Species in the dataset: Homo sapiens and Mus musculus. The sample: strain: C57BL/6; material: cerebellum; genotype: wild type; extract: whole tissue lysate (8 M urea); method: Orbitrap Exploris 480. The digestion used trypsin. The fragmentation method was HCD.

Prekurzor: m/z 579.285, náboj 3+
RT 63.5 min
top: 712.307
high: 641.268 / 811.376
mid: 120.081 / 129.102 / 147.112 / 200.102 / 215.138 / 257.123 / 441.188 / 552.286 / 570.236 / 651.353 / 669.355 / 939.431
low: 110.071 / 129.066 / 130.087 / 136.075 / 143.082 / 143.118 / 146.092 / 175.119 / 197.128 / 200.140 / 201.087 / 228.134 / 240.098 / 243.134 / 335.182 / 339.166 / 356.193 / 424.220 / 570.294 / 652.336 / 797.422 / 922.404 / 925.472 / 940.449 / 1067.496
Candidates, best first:
* ELAQQVQQVAAEYCR (confidence 99%)
Modified residues: none | Chemical formula: C73H118N22O25S | Monoisotopic mass: 1734.8359 Da | Matched intensity: 79% | Measured neutral mass: 1734.833 Da | Order not fixed by the main ion series: E1-L2, A3-Q5, Y13-C14
Matched peaks:
ion	m/z
y(6)	712.307
y(5)	641.268
y(7)	811.376
y(8)	939.431
a(2)	215.138
b(6)	669.355
y(3)	441.188
y(4)	570.236
AQ internal	200.102
QQ internal	257.123
b(5)-H2O	552.286
b(6)-H2O	651.353
b(8)	925.472
QQV internal	356.193
b(7)	797.422
b(5)	570.294
imm Y	136.075
QV internal	228.134
y(1)	175.119
b(2)	243.134
y(9)	1067.496
b(6)-NH3	652.336
AA internal	143.082
y(8)-NH3	922.404
AE internal	201.087
QV-CO internal	200.140
b(4)-H2O	424.220